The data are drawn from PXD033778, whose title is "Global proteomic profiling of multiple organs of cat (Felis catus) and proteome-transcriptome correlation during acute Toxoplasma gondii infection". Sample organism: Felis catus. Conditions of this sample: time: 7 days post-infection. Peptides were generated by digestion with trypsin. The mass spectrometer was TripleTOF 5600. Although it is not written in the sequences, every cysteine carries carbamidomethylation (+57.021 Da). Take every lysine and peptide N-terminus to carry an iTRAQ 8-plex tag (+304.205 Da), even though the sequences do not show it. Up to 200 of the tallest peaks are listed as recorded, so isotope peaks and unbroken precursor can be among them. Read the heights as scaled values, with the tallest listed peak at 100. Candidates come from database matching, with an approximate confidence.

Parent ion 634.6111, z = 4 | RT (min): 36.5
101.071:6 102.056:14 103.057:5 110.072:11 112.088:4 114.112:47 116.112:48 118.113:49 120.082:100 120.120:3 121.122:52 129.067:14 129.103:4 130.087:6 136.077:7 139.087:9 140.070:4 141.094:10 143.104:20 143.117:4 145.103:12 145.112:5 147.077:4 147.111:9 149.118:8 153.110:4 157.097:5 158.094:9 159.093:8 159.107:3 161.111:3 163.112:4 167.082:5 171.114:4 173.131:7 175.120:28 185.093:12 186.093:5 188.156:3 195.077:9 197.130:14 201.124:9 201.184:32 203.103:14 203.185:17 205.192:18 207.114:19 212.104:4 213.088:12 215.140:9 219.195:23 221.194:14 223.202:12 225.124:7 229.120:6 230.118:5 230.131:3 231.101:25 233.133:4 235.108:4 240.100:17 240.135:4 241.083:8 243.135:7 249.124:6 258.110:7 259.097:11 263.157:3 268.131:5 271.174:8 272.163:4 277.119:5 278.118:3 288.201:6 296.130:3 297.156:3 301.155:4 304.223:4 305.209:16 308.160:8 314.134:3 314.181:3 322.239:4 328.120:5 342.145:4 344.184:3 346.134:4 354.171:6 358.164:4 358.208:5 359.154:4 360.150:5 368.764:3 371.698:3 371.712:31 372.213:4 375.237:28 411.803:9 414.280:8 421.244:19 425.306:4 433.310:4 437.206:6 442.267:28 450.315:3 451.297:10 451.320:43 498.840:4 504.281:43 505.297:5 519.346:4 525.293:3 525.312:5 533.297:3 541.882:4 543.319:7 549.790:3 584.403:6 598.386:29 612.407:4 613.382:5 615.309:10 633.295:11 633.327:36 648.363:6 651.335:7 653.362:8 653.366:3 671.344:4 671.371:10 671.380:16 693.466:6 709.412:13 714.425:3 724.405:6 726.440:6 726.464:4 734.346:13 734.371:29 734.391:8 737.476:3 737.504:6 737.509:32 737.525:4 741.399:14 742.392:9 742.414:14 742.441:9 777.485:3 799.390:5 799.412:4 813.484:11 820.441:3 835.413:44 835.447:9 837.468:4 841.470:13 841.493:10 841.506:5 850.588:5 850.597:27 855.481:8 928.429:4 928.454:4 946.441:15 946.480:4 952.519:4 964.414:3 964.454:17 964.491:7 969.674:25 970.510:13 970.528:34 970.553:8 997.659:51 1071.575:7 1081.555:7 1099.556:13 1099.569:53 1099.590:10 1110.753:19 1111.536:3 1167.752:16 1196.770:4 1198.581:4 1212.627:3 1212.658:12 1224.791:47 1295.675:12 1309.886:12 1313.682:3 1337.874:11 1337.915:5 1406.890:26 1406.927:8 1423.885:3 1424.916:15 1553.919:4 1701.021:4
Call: KLFIGGLSFETTEESLR
Conf.: confident, 99%
Chemical formula: C101[13C]14H187N27[15N]2O34; Precursor mass error: -2.1 ppm; Explained intensity: 34%; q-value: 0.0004; Protein match: Heterogeneous nuclear ribonucleoproteins A2/B1 (HNRNPA2B1, A0ABI7XMH4); Taxon: Felis catus; Measured neutral mass: 2534.415 Da; Residues the ladder does not order: T12-E13
Peak assignments: reporter ion 121.122, b3 997.659, reporter ion 118.113, reporter ion 116.112, reporter ion 114.112, b6 1224.791, y7 835.413, y4 504.281, b1 737.509, y6 734.371, y3 375.237, y1 175.120, b2 850.597, b8-18 1406.890, a3 969.674, b4 1110.753, y8 964.454, b5 1167.752, y8-18 946.441, b8 1424.916, Imm-E 102.056, a7 1309.886, b7 1337.874, y5-18 615.309, y1-17 158.094, y5-18(2+) 308.160, y2-17 271.174, y2 288.201, y3-17 358.208, Imm-R-17 112.088, b10 1701.021, y9 1111.536, b9-18(2+) 777.485, reporter ion 120.120